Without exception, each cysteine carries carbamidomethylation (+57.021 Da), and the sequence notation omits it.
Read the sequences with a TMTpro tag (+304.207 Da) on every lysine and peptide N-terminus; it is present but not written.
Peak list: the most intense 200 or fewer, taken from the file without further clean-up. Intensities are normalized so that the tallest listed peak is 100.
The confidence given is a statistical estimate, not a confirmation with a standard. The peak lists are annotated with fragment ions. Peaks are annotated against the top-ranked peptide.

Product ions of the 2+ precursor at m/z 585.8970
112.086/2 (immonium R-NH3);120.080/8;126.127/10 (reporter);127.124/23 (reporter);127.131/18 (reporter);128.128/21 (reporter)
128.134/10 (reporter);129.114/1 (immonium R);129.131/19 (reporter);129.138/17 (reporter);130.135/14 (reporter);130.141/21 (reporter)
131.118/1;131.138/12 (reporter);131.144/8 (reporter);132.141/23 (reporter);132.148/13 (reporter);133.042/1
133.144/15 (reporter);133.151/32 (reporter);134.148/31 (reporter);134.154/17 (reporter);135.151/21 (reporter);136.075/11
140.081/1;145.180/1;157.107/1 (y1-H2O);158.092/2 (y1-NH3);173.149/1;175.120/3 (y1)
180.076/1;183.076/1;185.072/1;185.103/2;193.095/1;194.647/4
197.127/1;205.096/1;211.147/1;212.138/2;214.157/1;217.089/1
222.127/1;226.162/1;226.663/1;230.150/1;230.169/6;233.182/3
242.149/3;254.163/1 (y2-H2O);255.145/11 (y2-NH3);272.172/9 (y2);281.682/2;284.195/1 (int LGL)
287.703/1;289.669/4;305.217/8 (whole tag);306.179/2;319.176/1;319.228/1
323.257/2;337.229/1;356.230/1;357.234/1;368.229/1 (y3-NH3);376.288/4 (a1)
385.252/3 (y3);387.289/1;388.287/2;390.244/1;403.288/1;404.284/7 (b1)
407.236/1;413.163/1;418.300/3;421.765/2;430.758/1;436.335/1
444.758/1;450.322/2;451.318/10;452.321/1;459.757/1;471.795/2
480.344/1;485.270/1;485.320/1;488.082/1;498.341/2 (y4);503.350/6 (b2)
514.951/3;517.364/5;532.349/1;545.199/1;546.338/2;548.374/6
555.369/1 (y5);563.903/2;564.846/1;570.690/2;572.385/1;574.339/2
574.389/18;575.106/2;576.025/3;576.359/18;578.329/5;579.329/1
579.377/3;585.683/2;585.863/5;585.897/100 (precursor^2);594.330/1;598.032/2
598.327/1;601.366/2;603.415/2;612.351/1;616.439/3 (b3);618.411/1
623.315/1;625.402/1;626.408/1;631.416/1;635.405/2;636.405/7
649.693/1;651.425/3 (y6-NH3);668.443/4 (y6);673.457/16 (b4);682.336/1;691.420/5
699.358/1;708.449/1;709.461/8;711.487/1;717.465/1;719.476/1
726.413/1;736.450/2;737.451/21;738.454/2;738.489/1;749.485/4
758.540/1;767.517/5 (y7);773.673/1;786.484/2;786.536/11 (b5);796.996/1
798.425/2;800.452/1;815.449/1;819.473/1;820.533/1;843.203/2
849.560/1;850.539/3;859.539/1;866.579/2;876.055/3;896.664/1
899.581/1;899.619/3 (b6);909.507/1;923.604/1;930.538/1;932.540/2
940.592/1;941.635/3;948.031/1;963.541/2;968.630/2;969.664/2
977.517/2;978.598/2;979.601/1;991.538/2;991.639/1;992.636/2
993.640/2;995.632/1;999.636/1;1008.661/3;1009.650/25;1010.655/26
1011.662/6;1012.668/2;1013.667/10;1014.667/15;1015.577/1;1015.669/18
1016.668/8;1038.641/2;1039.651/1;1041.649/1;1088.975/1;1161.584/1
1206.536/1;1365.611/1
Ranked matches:
  VVLGLLPR (prob. 99%)
Formula: C49[13C]7H100N12[15N]2O12 | Mass error: -2.2 ppm | Matched intensity: 54% | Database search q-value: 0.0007 | Taxon: Homo sapiens | Precursor neutral mass: 1169.779 Da | Termini: one end was not made by the enzyme

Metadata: Sample species: Homo sapiens. The sample: run type: fraction series; material: spinal cord tissue; extract: high-pH reversed-phase peptide fraction; fraction: 43. The protease here was trypsin. Note that the data were acquired on Orbitrap Astral with HCD fragmentation.